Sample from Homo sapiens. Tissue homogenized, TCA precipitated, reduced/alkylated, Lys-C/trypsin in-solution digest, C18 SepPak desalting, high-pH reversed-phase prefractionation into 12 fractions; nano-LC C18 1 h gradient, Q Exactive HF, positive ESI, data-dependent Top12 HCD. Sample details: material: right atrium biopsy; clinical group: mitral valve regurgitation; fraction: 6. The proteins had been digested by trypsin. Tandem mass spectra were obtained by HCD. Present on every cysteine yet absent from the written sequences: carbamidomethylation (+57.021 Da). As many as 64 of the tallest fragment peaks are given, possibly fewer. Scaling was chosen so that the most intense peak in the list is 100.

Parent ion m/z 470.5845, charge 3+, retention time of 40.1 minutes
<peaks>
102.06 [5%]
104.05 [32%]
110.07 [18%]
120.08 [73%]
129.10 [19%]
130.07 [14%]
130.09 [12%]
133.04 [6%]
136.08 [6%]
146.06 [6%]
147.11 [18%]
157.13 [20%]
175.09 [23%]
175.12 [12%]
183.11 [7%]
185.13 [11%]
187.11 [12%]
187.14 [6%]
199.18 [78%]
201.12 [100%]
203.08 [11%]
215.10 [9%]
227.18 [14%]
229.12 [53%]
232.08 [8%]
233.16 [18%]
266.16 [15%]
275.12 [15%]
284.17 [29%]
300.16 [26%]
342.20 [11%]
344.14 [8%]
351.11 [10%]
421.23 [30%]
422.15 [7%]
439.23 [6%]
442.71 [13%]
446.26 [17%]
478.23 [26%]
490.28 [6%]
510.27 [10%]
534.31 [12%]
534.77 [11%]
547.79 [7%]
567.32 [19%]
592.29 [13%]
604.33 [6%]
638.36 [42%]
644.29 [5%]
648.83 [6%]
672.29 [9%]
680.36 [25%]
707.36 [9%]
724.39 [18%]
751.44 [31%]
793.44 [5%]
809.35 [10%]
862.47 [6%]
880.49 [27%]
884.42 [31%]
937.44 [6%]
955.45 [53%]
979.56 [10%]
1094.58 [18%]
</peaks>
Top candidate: LLDIACW[Trp->Kynurenin]IHHK, 0.90
Precursor error: +2.2 ppm
Intensity explained: 40%
Bond coverage: 10 of 10
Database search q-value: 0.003
Measured neutral mass: 1408.732 Da
Stretches of unproven order: none
Marked peaks:
<peaks>
102.06 [5%] (none)
104.05 [32%] (none)
110.07 [18%] (immonium H)
120.08 [73%] (none)
129.10 [19%] (y1-H2O)
130.07 [14%] (none)
130.09 [12%] (y1-NH3)
133.04 [6%] (immonium C(cam))
136.08 [6%] (none)
146.06 [6%] (none)
147.11 [18%] (y1)
157.13 [20%] (none)
175.09 [23%] (none)
175.12 [12%] (none)
183.11 [7%] (none)
185.13 [11%] (none)
187.11 [12%] (none)
187.14 [6%] (none)
199.18 [78%] (a2)
201.12 [100%] (none)
203.08 [11%] (none)
215.10 [9%] (none)
227.18 [14%] (b2)
229.12 [53%] (none)
232.08 [8%] (none)
233.16 [18%] (none)
266.16 [15%] (y2-H2O)
275.12 [15%] (none)
284.17 [29%] (y2)
300.16 [26%] (int DIA)
342.20 [11%] (b3)
344.14 [8%] (none)
351.11 [10%] (none)
421.23 [30%] (y3)
422.15 [7%] (int ACW[Trp->Kynurenin])
439.23 [6%] (none)
442.71 [13%] (y6++)
446.26 [17%] (none)
478.23 [26%] (y7++)
490.28 [6%] (none)
510.27 [10%] (none)
534.31 [12%] (y4)
534.77 [11%] (y8++)
547.79 [7%] (none)
567.32 [19%] (none)
592.29 [13%] (y9++)
604.33 [6%] (none)
638.36 [42%] (none)
644.29 [5%] (none)
648.83 [6%] (y10++)
672.29 [9%] (none)
680.36 [25%] (none)
707.36 [9%] (y5-NH3)
724.39 [18%] (y5)
751.44 [31%] (none)
793.44 [5%] (none)
809.35 [10%] (none)
862.47 [6%] (none)
880.49 [27%] (none)
884.42 [31%] (y6)
937.44 [6%] (none)
955.45 [53%] (y7)
979.56 [10%] (none)
1094.58 [18%] (none)
</peaks>